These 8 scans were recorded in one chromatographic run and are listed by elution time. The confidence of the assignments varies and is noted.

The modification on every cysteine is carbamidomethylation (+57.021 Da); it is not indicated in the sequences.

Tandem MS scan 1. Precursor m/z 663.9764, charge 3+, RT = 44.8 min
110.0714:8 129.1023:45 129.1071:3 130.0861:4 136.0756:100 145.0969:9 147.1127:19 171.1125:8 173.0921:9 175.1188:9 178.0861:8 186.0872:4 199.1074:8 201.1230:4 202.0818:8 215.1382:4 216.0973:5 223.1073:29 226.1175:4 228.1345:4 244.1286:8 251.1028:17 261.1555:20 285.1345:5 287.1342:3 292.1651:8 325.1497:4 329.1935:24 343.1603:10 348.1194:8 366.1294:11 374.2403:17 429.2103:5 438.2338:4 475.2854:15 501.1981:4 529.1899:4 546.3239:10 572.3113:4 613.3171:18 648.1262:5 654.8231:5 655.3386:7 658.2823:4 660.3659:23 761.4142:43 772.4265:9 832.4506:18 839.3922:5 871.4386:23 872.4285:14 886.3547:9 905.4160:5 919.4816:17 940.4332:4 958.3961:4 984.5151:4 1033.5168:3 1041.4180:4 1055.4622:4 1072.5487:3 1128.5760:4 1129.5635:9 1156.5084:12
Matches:
1. YSDYKNN(+0.98)SNAATNATLNK (about even)
2. YSDYKN(+0.98)NSNAATNATLNK (less likely)
Too few site-determining ions to place the modification firmly.
Precursor neutral mass: 1988.907 Da
Assignments (best match): y1-H2O 129.1023, y1-NH3 130.0861, imm Y 136.0756, AT-CO internal 145.0969, y1 147.1127, AT internal 173.0921, NA internal 186.0872, SN internal 202.0818, TL internal 215.1382, TN internal 216.0973, a2 223.1073, LN internal 228.1345, y2-NH3 244.1286, b2 251.1028, y2 261.1555, ATN internal 287.1342, YK internal 292.1651, b3-H2O 348.1194, b3 366.1294, y3 374.2403, y4 475.2854, a4 501.1981, b4 529.1899, y5 546.3239, y6 660.3659, y7 761.4142, y8 832.4506, b7 886.3547, y17-NH3++ 905.4160

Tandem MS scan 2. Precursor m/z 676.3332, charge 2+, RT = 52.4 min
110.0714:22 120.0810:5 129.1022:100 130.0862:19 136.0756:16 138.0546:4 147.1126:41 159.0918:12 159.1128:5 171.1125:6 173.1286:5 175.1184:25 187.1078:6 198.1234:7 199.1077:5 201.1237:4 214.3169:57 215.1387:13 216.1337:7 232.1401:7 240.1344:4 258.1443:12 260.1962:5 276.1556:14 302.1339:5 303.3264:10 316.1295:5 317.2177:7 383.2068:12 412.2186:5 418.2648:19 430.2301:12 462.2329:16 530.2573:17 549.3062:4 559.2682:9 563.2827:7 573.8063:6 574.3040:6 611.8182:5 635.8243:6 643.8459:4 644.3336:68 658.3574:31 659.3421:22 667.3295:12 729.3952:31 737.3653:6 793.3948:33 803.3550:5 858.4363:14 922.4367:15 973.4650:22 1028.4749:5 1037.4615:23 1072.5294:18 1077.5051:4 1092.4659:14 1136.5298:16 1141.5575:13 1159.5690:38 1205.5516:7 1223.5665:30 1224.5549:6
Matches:
1. KSVDEPM(+15.99)ETGIK via the M+2 peak (highly likely)
Modified residues: oxidation on M7
Calculated monoisotopic mass: 1348.6544 Da
Precursor neutral mass: 1350.652 Da (M+2 peak)
Assignments: y1-H2O 129.1022, y1-NH3 130.0862, y1 147.1126, b2-H2O 198.1234, b2-NH3 199.1077, b2 216.1337, y2 260.1962, y3 317.2177, b4-H2O 412.2186, y4 418.2648, b4 430.2301, b5 559.2682, b7 803.3550

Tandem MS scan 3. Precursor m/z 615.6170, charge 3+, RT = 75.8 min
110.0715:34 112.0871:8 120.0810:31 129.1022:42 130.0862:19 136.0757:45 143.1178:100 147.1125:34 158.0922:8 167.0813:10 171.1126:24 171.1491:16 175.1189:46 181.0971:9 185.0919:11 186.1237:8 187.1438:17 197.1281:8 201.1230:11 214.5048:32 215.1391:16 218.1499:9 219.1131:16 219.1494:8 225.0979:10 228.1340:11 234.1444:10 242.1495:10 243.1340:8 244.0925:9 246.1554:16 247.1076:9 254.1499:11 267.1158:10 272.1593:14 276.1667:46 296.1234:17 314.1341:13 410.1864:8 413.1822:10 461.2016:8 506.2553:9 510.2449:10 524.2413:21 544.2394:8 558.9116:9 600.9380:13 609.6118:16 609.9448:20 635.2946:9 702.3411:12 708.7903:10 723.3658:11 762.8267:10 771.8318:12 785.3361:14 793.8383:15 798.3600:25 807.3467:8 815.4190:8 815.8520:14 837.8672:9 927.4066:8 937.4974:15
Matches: none found
Precursor neutral mass: 1843.829 Da

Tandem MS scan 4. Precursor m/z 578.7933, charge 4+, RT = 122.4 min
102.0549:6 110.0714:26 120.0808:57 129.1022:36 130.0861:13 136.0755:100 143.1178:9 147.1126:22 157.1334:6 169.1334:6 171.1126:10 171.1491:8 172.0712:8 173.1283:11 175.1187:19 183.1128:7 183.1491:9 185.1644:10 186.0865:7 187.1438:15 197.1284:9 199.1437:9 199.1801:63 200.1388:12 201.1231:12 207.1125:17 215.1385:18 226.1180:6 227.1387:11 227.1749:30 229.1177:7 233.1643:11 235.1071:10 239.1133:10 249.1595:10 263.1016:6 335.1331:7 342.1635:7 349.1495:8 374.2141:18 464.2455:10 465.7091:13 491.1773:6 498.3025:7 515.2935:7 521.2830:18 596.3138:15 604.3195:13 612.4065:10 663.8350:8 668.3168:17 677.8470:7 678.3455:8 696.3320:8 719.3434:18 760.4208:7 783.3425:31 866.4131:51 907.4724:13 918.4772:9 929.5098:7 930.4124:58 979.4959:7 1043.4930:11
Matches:
1. YANVYAM(+15.99)LYANLGNTHHTIK via the M+2 peak (about even)
Precursor neutral mass: 2311.144 Da (M+2 peak)
Assignments: imm H 110.0714, y1-H2O 129.1022, y1-NH3 130.0861, imm Y 136.0755, y1 147.1126, a2 207.1125, b2 235.1071, b3 349.1495, y4 498.3025, y8 907.4724

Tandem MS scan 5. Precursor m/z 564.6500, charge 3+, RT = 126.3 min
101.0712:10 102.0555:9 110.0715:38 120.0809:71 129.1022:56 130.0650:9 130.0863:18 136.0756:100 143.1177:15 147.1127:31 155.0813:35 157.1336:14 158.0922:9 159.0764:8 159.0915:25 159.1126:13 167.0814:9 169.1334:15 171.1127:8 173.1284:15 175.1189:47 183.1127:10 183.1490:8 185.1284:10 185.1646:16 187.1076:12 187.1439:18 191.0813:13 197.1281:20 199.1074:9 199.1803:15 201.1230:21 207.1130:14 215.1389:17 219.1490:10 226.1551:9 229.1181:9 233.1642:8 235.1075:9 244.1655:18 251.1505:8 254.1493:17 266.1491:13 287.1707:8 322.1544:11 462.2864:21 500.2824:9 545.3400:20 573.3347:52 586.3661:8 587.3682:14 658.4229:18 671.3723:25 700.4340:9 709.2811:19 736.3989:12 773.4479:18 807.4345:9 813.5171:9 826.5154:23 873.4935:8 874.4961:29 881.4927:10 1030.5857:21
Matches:
1. KNN(+0.98)LLSITAYPSTLR (about even)
2. KN(+0.98)NLLSITAYPSTLR (about even)
Too few site-determining ions to place the modification firmly.
Precursor neutral mass: 1690.928 Da
Assignments (best match): imm Y 136.0756, y1-NH3 158.0922, y1 175.1189, y5++ 287.1707, y5 573.3347, b6 671.3723, y6 736.3989, y7 807.4345

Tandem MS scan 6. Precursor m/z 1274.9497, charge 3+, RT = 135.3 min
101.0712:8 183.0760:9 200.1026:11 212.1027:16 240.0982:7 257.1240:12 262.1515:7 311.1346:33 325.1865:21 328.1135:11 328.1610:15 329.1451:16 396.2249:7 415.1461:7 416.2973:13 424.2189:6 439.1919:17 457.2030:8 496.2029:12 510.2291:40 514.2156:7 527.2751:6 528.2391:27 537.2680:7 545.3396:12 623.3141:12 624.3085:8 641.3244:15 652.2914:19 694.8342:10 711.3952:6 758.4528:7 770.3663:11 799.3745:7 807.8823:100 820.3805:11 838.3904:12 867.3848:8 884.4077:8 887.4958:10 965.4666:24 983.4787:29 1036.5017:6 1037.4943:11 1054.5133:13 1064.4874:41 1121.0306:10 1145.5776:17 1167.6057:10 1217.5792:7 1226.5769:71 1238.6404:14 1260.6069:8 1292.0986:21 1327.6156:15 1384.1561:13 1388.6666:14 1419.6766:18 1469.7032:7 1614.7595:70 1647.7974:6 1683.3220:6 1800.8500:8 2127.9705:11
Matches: unknown
Precursor neutral mass: 3821.827 Da

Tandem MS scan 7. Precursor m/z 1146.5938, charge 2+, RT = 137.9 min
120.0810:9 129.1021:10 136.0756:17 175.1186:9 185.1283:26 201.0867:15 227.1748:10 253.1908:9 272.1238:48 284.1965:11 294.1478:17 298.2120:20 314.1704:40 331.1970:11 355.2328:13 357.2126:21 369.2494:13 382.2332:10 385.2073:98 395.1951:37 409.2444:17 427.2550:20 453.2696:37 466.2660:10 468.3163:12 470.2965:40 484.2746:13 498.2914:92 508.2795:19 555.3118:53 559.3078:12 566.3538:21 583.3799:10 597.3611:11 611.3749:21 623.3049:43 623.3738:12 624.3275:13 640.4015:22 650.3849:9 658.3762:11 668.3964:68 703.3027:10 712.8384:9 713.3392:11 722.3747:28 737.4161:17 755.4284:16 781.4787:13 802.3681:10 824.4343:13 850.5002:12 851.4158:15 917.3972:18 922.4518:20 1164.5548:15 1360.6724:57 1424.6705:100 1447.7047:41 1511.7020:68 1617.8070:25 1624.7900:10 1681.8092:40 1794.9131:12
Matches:
1. VAE(+14.02)ALLGLSPYNQAEVDITM(+15.99)K (about even)
Precursor neutral mass: 2291.173 Da
Assignments: y1-H2O 129.1021, imm Y 136.0756, AL internal 185.1283, AE internal 201.0867, LL internal 227.1748, LLG internal 284.1965, y2 294.1478, ALL internal 298.2120, b3 314.1704, y3-CH4SO 331.1970, ALLG internal 355.2328, a4 357.2126, b4 385.2073, y3 395.1951, a5 470.2965, b5 498.2914, y4 508.2795, y5-CH4SO 559.3078, a6 583.3799, b6 611.3749, y5 623.3049, a7 640.4015, b7-H2O 650.3849, y6-CH4SO 658.3762, b7 668.3964, PYNQAE internal 703.3027, y12++ 712.8384, y12++ M+1 713.3392, y6 722.3747, b8 781.4787, b9-H2O 850.5002, y7 851.4158, y8 922.4518, y10 1164.5548, y12-CH4SO 1360.6724, y12 1424.6705, y13-CH4SO 1447.7047, y13 1511.7020, y15-CH4SO 1617.8070, y14 1624.7900, y15 1681.8092

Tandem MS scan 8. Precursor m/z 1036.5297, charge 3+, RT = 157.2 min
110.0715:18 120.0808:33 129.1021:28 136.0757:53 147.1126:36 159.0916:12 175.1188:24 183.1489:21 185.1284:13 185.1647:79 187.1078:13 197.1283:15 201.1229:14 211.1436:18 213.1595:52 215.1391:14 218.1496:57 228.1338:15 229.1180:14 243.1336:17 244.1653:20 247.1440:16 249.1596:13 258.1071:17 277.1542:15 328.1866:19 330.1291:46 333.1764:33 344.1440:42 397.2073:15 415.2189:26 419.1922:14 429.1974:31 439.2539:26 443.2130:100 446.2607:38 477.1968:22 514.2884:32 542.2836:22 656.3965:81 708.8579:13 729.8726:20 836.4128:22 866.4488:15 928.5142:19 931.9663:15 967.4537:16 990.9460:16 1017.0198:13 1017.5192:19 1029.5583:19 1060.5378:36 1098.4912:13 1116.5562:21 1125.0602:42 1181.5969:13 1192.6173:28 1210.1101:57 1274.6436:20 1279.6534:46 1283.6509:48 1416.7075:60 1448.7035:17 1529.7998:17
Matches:
1. VLDDAFGIE(+14.02)SALMTTIHSYTGSQPILDAK (more likely than not)
Precursor neutral mass: 3106.567 Da
Assignments: imm H 110.0715, imm F 120.0808, y1-H2O 129.1021, imm Y 136.0757, y1 147.1126, PI-CO internal 183.1489, AL internal 185.1284, a2 185.1647, TI-H2O internal 197.1283, y2-NH3 201.1229, PI internal 211.1436, b2 213.1595, TI internal 215.1391, y2 218.1496, LD internal 229.1180, b3 328.1866, y3 333.1764, LDD internal 344.1440, a4 415.2189, PILD internal 439.2539, b4 443.2130, y4 446.2607, y6 656.3965, y13++ 708.8579, y16++ 866.4488, y9 928.5142, y17++ 931.9663, y10 1029.5583, y11 1192.6173, y12 1279.6534, y13 1416.7075, y14 1529.7998

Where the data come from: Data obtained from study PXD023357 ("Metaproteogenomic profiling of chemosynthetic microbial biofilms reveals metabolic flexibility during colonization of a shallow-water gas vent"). The protein sample was treated with trypsin for digestion.